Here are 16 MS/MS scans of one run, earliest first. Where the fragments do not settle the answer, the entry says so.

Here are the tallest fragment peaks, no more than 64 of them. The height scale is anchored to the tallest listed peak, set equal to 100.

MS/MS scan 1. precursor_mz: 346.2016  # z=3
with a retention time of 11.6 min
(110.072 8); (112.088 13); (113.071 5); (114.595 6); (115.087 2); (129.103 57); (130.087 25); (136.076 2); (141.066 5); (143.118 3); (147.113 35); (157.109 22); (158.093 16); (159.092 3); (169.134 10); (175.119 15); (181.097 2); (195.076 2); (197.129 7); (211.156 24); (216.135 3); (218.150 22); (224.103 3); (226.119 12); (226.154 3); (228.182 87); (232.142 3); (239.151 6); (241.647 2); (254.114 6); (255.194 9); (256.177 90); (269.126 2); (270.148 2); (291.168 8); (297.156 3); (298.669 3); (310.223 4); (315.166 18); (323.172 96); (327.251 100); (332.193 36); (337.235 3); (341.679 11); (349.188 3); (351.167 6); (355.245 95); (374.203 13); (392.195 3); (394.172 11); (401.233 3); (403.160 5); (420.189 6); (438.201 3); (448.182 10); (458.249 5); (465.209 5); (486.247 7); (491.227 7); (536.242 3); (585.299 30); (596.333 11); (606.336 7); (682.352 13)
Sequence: RVVPD[Dehydrated]GVNAK [fairly high]
Ion assignments: 112.088 (immonium R-NH3), 129.103 (y1-H2O), 130.087 (y1-NH3), 147.113 (y1), 169.134 (internal VP-CO), 195.076 (internal PD[Dehydrated]), 197.129 (internal VP), 216.135 (y4^2+), 218.150 (y2), 228.182 (a2), 239.151 (b2-NH3), 254.114 (internal D[Dehydrated]GV), 256.177 (b2), 315.166 (y3-NH3), 327.251 (a3), 332.193 (y3), 337.235 (b3-H2O), 341.679 (y7^2+), 351.167 (internal VPD[Dehydrated]G), 355.245 (b3), 465.209 (internal PD[Dehydrated]GVN), 585.299 (y6), 606.336 (b6), 682.352 (y7)

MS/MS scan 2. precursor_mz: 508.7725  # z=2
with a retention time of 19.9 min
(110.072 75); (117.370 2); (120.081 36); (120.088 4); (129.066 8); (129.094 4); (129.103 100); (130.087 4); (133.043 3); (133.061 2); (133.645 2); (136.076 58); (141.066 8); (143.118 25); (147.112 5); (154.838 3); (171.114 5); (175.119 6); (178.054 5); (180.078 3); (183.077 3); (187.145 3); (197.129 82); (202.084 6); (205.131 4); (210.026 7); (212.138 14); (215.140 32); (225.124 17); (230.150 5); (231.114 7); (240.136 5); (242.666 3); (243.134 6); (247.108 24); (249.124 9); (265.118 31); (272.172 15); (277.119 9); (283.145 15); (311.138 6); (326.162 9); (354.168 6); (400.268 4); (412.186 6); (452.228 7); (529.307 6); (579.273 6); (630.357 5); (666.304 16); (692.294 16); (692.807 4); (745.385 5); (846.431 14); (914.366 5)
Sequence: GLTDTEKPR [fairly high]
Ion assignments: 143.118 (a2), 171.114 (b2), 175.119 (y1), 272.172 (y2), 400.268 (y3), 529.307 (y4), 630.357 (y5), 745.385 (b7), 846.431 (y7)

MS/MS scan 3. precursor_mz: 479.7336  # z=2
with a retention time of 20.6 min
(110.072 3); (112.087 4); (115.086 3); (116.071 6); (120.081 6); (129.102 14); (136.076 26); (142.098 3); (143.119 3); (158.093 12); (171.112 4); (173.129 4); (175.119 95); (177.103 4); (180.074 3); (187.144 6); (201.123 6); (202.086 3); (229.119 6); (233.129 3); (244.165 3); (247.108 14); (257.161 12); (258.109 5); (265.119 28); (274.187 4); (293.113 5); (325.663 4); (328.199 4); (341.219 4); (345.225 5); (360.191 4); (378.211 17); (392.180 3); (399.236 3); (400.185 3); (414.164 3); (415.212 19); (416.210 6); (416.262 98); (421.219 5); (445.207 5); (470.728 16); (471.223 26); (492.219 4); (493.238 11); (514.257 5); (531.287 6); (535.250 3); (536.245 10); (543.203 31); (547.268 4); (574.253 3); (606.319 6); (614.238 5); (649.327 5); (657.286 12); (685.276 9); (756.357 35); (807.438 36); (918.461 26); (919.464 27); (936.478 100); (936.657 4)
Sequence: EYIDAAVR plus a sodium ion in place of a proton (+21.982 Da), site not determined [fairly high]
Ion assignments: 112.087 (immonium R-NH3), 136.076 (immonium Y), 143.119 (internal AV-CO), 158.093 (y1-NH3), 171.112 (internal AV), 175.119 (y1), 201.123 (internal ID-CO), 229.119 (internal ID), 257.161 (y2-NH3), 258.109 (internal DAA), 274.187 (y2), 328.199 (y3-NH3), 345.225 (y3), 392.180 (internal YID), 399.236 (y4-NH3), 400.185 (a3), 416.262 (y4), 470.728 (precursor-H2O^2+), 471.223 (precursor-NH3^2+), 514.257 (y5-NH3), 531.287 (y5), 543.203 (b4), 614.238 (b5), 657.286 (a6), 685.276 (b6), 807.438 (y7)

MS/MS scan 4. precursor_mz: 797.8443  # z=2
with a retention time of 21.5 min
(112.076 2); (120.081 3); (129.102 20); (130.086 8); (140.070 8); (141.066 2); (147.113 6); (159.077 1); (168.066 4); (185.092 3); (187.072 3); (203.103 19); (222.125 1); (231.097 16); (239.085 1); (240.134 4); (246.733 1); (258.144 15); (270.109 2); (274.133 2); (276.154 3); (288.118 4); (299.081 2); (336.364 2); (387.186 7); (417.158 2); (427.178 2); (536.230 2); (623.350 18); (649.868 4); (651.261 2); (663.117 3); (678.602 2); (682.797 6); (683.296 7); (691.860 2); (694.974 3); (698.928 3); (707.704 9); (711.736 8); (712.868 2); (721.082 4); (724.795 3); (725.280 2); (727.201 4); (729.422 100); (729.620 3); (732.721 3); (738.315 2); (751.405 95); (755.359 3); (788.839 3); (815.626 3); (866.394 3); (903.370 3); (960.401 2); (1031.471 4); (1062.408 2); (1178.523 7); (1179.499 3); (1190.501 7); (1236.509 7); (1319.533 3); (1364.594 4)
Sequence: TEGEFFEAEKEEK with a sodium ion in place of a proton (+21.982 Da) (unlocalised) [fairly high]
Ion assignments: 120.081 (immonium F), 129.102 (y1-H2O), 130.086 (y1-NH3), 147.113 (y1), 203.103 (a2), 231.097 (b2), 258.144 (y2-H2O), 270.109 (b3-H2O), 276.154 (y2), 288.118 (b3), 387.186 (y3-H2O), 417.158 (b4), 651.261 (b11-H2O^2+), 682.797 (y11^2+), 683.296 (y11^2+ isotope), 724.795 (b12^2+), 738.315 (y6-NH3), 755.359 (y6), 788.839 (precursor-H2O^2+), 866.394 (y7-H2O), 1031.471 (y8), 1062.408 (b9), 1178.523 (y9), 1190.501 (b10), 1319.533 (b11), 1364.594 (y11)

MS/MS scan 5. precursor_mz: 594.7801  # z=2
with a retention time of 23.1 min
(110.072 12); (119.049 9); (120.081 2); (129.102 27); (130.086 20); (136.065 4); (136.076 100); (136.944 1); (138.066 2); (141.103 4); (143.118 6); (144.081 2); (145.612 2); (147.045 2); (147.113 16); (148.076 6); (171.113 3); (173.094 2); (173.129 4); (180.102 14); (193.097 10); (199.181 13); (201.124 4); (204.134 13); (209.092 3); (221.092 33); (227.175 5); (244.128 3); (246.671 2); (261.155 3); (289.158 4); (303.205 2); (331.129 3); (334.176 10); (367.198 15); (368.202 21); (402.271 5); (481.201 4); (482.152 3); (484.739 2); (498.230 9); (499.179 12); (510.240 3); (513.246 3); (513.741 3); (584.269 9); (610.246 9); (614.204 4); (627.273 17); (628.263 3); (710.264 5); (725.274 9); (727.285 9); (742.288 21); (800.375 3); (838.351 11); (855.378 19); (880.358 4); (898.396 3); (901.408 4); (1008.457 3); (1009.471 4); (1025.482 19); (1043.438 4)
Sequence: YGLLDESQNK and a sodium ion in place of a proton (+21.982 Da), position not fixed by the fragments [fairly high]
Ion assignments: 129.102 (y1-H2O), 130.086 (y1-NH3), 136.076 (immonium Y), 143.118 (internal GL-CO), 147.113 (y1), 171.113 (internal GL), 193.097 (a2), 199.181 (internal LL-CO), 221.092 (b2), 227.175 (internal LL), 244.128 (y2-NH3), 261.155 (y2), 334.176 (b3), 482.152 (internal DE[Cation:Na]SQ), 484.739 (y8^2+), 513.246 (y9^2+), 610.246 (y5-NH3), 627.273 (y5), 725.274 (y6-NH3), 742.288 (y6), 838.351 (y7-NH3), 855.378 (y7), 1008.457 (y9-NH3), 1025.482 (y9)

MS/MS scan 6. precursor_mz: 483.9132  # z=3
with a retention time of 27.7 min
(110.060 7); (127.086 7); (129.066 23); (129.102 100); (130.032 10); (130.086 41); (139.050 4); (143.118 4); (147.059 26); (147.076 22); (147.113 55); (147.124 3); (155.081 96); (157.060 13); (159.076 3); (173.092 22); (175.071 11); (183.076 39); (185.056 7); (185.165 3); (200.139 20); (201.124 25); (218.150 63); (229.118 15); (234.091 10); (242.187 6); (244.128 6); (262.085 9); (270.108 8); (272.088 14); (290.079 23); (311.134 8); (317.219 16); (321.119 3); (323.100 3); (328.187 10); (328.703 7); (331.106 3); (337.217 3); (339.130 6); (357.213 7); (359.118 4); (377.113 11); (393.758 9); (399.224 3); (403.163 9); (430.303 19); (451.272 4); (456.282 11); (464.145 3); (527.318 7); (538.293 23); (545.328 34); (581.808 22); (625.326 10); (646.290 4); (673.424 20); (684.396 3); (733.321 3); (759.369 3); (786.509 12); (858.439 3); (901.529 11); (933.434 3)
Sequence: EASSC[Propionamide]DLKDLVAK [fairly high]
Ion assignments: 129.102 (y1-H2O), 130.086 (y1-NH3), 147.076 (internal SS-CO), 147.113 (y1), 157.060 (internal SS-H2O), 159.076 (internal AS), 173.092 (a2), 175.071 (internal SS), 183.076 (b2-H2O), 200.139 (y2-H2O), 201.124 (y2-NH3), 218.150 (y2), 229.118 (internal DL), 234.091 (internal SC[Propionamide]-CO), 242.187 (internal LK), 244.128 (internal KD), 262.085 (internal SC[Propionamide]), 270.108 (b3-H2O), 290.079 (internal C[Propionamide]D), 317.219 (y3), 328.187 (internal DLV), 328.703 (y6-NH3^2+), 337.217 (y6^2+), 357.213 (internal DLK), 377.113 (internal SC[Propionamide]D), 393.758 (y7^2+), 399.224 (internal DLVA), 403.163 (internal C[Propionamide]DL), 430.303 (y4), 451.272 (y8^2+), 456.282 (internal KDLV), 464.145 (internal SSC[Propionamide]D), 527.318 (y5-H2O), 538.293 (y9^2+), 545.328 (y5), 581.808 (y10^2+), 625.326 (y11^2+), 673.424 (y6), 786.509 (y7), 901.529 (y8)

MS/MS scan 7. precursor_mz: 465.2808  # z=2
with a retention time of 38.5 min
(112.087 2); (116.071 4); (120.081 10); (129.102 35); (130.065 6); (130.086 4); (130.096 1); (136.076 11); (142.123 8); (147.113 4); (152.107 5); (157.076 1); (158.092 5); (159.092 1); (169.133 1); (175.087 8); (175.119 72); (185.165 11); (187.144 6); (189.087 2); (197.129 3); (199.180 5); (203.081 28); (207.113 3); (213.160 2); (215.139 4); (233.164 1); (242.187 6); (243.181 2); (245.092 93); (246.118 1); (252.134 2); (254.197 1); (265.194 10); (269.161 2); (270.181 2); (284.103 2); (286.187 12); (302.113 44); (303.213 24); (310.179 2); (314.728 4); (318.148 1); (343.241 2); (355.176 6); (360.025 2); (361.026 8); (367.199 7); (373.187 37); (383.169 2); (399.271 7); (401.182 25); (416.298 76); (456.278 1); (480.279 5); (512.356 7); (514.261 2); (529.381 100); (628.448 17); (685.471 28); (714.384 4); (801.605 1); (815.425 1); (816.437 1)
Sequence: FN[Ammonia-loss]GVILKR [medium]
Ion assignments: 112.087 (immonium R-NH3), 120.081 (immonium F), 158.092 (y1-NH3), 175.119 (y1), 185.165 (internal VI-CO), 213.160 (internal VI), 242.187 (internal LK), 245.092 (b2), 265.194 (y4^2+), 270.181 (internal GVI), 284.103 (b3-H2O), 286.187 (y2-NH3), 302.113 (b3), 303.213 (y2), 314.728 (y5^2+), 343.241 (y6^2+), 367.199 (internal N[Ammonia-loss]GVI), 373.187 (a4), 383.169 (b4-H2O), 399.271 (y3-NH3), 401.182 (b4), 416.298 (y3), 456.278 (precursor-H2O^2+), 512.356 (y4-NH3), 514.261 (b5), 529.381 (y4), 628.448 (y5), 685.471 (y6)

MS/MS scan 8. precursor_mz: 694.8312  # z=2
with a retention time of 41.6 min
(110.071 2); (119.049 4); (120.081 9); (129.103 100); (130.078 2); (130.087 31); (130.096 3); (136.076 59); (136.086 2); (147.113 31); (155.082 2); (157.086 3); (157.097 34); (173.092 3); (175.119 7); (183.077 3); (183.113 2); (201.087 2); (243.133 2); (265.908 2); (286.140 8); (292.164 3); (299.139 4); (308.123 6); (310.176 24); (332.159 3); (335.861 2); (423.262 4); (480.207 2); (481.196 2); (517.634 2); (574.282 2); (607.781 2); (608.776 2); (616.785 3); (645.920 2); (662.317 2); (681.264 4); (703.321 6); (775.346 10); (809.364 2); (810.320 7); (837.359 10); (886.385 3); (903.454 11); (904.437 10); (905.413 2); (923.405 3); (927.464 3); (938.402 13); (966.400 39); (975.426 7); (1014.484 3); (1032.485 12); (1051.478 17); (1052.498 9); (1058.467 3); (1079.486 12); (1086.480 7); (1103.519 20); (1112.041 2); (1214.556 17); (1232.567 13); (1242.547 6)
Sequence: GVEAESIEELYK with a sodium ion in place of a proton (+21.982 Da); the site is not settled [fairly high]
Ion assignments: 129.103 (a2), 130.087 (y1-NH3), 136.076 (immonium Y), 147.113 (y1), 157.097 (b2), 173.092 (internal EA-CO), 183.077 (internal EA-H2O), 201.087 (internal EA), 243.133 (internal IE), 286.140 (b3), 292.164 (y2-H2O), 310.176 (y2), 423.262 (y3), 574.282 (y4), 607.781 (y10-H2O^2+), 616.785 (y10^2+), 703.321 (y5), 938.402 (a9), 966.400 (b9), 1014.484 (y8-H2O), 1032.485 (y8), 1079.486 (b10), 1103.519 (y9), 1214.556 (y10-H2O), 1232.567 (y10), 1242.547 (b11)

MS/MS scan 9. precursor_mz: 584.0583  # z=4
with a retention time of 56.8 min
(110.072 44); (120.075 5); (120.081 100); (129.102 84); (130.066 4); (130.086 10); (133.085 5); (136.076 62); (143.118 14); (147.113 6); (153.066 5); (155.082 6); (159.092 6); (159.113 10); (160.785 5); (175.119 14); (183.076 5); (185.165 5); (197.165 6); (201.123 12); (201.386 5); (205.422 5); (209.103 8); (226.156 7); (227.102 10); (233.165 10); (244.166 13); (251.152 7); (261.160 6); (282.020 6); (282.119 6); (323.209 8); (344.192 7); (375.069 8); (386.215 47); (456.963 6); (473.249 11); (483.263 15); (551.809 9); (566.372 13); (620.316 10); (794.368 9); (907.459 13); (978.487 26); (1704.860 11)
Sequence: KLYSLEANSVIHALC[Propionamide]FSPNR [low]
Ion assignments: 110.072 (immonium H), 120.081 (immonium F), 136.076 (immonium Y), 175.119 (y1), 201.123 (internal SL), 209.103 (internal HA), 251.152 (internal IH), 386.215 (y3), 473.249 (y4), 620.316 (y5), 794.368 (y6), 907.459 (y7), 978.487 (y8)

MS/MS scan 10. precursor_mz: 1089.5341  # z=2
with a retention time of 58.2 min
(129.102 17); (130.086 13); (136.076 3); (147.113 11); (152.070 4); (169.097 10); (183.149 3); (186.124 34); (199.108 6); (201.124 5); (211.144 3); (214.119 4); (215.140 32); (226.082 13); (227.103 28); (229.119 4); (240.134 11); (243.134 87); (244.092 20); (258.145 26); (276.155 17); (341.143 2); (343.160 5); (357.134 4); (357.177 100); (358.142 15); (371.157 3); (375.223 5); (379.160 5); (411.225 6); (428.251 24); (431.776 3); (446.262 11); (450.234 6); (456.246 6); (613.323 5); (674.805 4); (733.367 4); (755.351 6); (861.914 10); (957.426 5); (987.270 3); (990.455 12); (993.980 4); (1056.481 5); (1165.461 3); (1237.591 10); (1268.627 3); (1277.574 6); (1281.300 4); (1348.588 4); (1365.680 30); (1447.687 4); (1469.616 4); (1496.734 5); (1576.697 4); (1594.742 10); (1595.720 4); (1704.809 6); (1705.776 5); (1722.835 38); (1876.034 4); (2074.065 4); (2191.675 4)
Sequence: IENVPEMPLVVSDSAEAVEK with a sodium ion in place of a proton (+21.982 Da); the site is not settled [fairly high]
Ion assignments: 129.102 (y1-H2O), 130.086 (y1-NH3), 147.113 (y1), 183.149 (internal PL-CO), 186.124 (internal NV-CO), 199.108 (internal PE-CO), 201.124 (internal VE-CO), 211.144 (internal PL), 214.119 (internal NV), 215.140 (a2), 226.082 (internal EN-H2O), 227.103 (internal PE), 229.119 (internal VE), 243.134 (b2), 244.092 (internal EN), 258.145 (y2-H2O), 276.155 (y2), 343.160 (internal ENV), 357.177 (b3), 358.142 (internal PEM), 375.223 (y3), 428.251 (y4-H2O), 446.262 (y4), 456.246 (b4), 755.351 (y7), 861.914 (y16^2+), 957.426 (y9), 1056.481 (y10), 1268.627 (y12), 1365.680 (y13), 1496.734 (y14), 1704.809 (y16-H2O), 1705.776 (y16-NH3), 1722.835 (y16)

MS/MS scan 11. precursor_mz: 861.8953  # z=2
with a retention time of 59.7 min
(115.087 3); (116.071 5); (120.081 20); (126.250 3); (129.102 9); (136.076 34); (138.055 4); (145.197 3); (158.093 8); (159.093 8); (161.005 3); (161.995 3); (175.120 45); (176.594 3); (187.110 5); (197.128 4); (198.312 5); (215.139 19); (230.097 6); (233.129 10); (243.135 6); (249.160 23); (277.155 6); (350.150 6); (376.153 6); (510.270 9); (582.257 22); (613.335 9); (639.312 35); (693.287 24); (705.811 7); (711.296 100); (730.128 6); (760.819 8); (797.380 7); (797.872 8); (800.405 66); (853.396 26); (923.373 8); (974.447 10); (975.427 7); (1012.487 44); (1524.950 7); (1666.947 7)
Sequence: unknown

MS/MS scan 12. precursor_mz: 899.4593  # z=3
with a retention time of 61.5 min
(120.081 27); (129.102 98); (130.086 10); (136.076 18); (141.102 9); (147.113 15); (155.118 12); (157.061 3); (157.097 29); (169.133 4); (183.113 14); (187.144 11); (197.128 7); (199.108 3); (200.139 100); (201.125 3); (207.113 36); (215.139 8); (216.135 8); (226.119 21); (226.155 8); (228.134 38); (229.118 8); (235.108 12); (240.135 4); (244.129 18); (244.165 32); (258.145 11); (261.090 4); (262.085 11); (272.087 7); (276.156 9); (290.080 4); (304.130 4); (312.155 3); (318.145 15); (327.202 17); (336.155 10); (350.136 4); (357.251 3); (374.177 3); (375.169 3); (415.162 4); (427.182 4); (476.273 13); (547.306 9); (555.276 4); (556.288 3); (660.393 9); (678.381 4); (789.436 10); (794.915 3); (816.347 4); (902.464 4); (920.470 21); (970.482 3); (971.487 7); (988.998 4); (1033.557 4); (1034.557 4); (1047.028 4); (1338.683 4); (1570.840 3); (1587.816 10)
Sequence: GVSFTIDC[Propionamide]SKPVDDKIMEIASLEK [medium]
Ion assignments: 120.081 (immonium F), 129.102 (a2), 130.086 (y1-NH3), 147.113 (y1), 157.097 (b2), 169.133 (internal PV-CO), 183.113 (internal SL-H2O), 187.144 (internal TI-CO), 197.128 (internal PV), 201.125 (internal SL), 207.113 (internal SF-CO), 215.139 (internal TI), 216.135 (a3), 226.119 (b3-H2O), 226.155 (internal KP), 229.118 (internal ID), 235.108 (internal SF), 244.129 (b3), 258.145 (y2-H2O), 261.090 (internal ME), 262.085 (internal C[Propionamide]S), 276.156 (y2), 290.080 (internal DC[Propionamide]), 312.155 (internal PVD), 318.145 (internal SFT-H2O), 336.155 (internal SFT), 374.177 (internal IME), 427.182 (internal PVDD), 476.273 (y4), 547.306 (y5), 555.276 (b10^2+), 660.393 (y6), 789.436 (y7), 902.464 (y8-H2O), 920.470 (y8), 988.998 (y17^2+), 1033.557 (y9), 1034.557 (y9 isotope), 1587.816 (y14)

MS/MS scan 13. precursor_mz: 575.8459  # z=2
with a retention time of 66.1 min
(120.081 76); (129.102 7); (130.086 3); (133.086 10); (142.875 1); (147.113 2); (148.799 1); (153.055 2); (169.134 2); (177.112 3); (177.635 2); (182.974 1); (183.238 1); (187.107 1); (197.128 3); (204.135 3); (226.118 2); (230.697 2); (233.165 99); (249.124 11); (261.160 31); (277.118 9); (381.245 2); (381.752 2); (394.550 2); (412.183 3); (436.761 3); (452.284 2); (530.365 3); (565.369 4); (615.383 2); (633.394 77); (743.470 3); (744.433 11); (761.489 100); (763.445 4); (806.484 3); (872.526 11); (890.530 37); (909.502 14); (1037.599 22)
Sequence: unknown

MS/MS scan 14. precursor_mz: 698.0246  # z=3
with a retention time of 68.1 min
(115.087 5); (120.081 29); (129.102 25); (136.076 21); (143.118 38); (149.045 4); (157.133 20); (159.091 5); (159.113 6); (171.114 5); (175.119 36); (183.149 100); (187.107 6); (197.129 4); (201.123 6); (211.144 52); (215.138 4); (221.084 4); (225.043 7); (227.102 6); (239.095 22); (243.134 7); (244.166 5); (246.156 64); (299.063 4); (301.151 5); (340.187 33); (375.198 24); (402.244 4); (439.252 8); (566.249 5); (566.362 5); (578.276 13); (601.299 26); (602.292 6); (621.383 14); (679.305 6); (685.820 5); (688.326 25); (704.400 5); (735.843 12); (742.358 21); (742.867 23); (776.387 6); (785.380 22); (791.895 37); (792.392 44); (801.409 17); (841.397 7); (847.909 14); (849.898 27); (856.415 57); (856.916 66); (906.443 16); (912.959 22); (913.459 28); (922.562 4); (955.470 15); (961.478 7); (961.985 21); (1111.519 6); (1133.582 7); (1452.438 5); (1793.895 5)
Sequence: none found

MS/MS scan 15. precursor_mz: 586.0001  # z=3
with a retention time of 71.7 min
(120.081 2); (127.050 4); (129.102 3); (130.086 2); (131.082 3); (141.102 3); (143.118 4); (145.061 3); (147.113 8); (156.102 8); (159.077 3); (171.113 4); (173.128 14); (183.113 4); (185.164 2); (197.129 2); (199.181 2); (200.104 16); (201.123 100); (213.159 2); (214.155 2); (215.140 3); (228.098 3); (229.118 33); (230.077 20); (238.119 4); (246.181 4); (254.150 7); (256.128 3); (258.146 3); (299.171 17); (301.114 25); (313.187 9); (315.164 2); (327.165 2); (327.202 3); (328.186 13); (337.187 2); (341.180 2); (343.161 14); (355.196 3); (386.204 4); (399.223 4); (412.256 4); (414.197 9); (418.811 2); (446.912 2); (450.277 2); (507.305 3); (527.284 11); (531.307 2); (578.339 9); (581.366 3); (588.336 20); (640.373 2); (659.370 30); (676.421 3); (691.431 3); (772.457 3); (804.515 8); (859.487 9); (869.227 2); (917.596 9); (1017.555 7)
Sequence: DIVAQIVSASIAGD[Carbamidomethyl]IVK [medium]
Ion assignments: 129.102 (y1-H2O), 130.086 (y1-NH3), 131.082 (internal SA-CO), 143.118 (internal VA-CO), 147.113 (y1), 159.077 (internal SA), 171.113 (internal VA), 185.164 (internal IV-CO), 200.104 (internal AQ), 201.123 (a2), 213.159 (internal IV), 229.118 (b2), 230.077 (internal GD[Carbamidomethyl]), 246.181 (y2), 258.146 (internal VSA), 299.171 (internal VAQ), 301.114 (internal AGD[Carbamidomethyl]), 313.187 (internal AQI), 328.186 (b3), 343.161 (internal GD[Carbamidomethyl]I), 399.223 (b4), 412.256 (internal IVAQ), 414.197 (internal IAGD[Carbamidomethyl]), 527.284 (b5), 531.307 (y4), 588.336 (y5), 640.373 (b6), 659.370 (y6), 772.457 (y7), 859.487 (y8), 1017.555 (y10)

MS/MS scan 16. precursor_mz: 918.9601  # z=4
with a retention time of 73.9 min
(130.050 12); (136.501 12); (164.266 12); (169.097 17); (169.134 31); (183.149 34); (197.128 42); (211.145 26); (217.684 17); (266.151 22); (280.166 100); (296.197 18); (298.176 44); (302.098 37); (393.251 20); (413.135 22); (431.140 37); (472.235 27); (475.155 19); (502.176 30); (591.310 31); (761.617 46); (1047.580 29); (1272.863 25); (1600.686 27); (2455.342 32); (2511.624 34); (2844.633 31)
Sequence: [Acetyl]-SGDEAAPVVVPPPVAEPAAIPEDM[Oxidation]DLMTALELTLR [very low]
Ion assignments: 130.050 (b1), 296.197 (internal PVV), 302.098 (b3), 393.251 (internal VVPP), 413.135 (b4-H2O), 431.140 (b4), 502.176 (b5), 591.310 (internal PPPVAE), 1047.580 (y9)

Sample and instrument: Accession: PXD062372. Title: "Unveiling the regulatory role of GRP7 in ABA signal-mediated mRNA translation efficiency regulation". Sample origin: Arabidopsis thaliana. The study examines how abscisic acid signalling regulates mRNA translation efficiency in Arabidopsis through the RNA-binding proteins GRP7 and GRP8. In this proteomics part, FLAG-tagged ribosomal protein eL18 was immunoprecipitated from transgenic seedlings to identify ribosome-associated proteins, with wild-type Col-0 seedlings as the negative control. Recorded for this sample: material: seedlings, 3 days old; strain: Col-0; genotype: pACTIN2::FLAG-eL18y transgenic; extract: anti-FLAG immunoprecipitate; method: in-gel digest, nanoLC-MS/MS Q Exactive. Digestion enzyme: trypsin. Fragmentation | HCD.